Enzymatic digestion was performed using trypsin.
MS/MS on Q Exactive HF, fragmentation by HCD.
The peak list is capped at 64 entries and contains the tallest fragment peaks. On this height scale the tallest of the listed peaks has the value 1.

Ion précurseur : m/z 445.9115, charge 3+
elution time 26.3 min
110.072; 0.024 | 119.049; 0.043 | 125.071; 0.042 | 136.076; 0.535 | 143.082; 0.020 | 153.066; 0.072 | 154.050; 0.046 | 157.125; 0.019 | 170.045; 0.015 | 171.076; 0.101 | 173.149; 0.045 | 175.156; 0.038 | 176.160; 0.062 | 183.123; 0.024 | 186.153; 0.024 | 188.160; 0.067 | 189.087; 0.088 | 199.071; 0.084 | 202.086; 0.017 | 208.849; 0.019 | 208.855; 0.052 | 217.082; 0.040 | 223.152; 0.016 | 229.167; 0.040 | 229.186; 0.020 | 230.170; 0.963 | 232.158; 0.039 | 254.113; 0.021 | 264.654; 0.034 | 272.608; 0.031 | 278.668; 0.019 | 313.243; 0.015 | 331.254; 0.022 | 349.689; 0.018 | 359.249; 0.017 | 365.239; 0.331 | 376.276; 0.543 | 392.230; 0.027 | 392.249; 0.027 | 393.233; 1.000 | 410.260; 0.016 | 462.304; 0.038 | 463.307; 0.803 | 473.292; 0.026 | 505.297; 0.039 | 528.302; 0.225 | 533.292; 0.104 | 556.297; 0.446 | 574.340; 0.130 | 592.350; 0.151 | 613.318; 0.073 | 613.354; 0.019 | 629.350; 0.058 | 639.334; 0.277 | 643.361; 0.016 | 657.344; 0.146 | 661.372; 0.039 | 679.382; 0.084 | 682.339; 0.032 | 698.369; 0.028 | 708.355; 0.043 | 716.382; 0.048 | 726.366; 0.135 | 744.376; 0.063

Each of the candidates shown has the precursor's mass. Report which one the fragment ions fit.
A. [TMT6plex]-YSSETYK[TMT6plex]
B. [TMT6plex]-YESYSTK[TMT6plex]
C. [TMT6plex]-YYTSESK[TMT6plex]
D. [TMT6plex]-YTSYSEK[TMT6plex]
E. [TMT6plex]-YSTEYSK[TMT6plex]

C
Counting the matched b and y ions gives 2 for A, 2 for B, 9 for C, 4 for D and 4 for E.

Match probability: 99%
Assignments:
imm Y	136.076
internal-TS-H2O	171.076
internal-TS	189.087
internal-SE-H2O	199.071
internal-SE	217.082
y2-H2O^2	223.152
cleaved tag	230.170
y2^2	232.158
y1-NH3	359.249
a1	365.239
y1	376.276
b1	393.233
y2	463.307
a2	528.302
b2	556.297
y3-H2O	574.340
y3	592.350
a3	629.350
b3-H2O	639.334
b3	657.344
y4-H2O	661.372
y4	679.382
a4	716.382
b4-H2O	726.366
b4	744.376